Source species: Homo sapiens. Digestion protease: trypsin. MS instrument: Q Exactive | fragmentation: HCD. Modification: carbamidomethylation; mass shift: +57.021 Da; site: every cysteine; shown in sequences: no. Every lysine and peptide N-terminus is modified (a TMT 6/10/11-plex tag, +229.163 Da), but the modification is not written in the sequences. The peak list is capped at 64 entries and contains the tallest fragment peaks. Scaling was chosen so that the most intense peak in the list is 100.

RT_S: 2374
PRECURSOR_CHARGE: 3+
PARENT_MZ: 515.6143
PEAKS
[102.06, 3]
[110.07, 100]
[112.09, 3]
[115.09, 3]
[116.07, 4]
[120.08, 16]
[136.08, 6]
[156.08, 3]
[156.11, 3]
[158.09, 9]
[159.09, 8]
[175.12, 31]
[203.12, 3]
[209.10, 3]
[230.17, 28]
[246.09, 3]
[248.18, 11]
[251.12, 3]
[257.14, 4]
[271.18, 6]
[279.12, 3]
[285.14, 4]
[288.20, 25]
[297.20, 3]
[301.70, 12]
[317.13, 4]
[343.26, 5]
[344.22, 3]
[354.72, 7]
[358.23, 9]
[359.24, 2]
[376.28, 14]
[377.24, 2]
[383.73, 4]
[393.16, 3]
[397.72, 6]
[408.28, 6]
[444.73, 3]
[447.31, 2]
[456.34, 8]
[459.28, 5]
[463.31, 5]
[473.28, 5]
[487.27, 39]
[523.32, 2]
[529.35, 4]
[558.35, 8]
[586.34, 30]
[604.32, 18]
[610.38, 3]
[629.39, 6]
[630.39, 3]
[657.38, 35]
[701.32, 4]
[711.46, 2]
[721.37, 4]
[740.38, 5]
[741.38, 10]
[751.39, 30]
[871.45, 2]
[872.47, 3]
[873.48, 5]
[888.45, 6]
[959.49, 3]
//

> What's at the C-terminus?
Arginine [R].

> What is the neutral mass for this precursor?
1543.821 Da, where the mass equals 3 times (m/z − 1.00728).

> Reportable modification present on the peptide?
Modifications to report: none.

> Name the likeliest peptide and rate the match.
GAEVAHFMNALR (0.99)

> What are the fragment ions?
y1 (175.12); y2 (288.20); y3 (359.24); y4 (473.28); y5 (604.32); y6 (751.39); y7 (888.45); y7²⁺ (444.73); y8 (959.49); b2 (358.23); b3 (487.27); b4 (586.34); b5 (657.38); b6²⁺ (397.72); y1-NH3 (158.09); y2-NH3 (271.18); a3 (459.28); a4 (558.35); int AH (209.10); int MN (246.09); int FM-CO (251.12); int HF-CO (257.14); int FM (279.12); int HF (285.14); int MNA (317.13); int FMN (393.16); imm. E (102.06); imm. H (110.07); imm. R-NH3 (112.09); imm. F (120.08); intact tag (230.17)

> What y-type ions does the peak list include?
y1, y2, y3, y4, y5, y6, y7 and y8.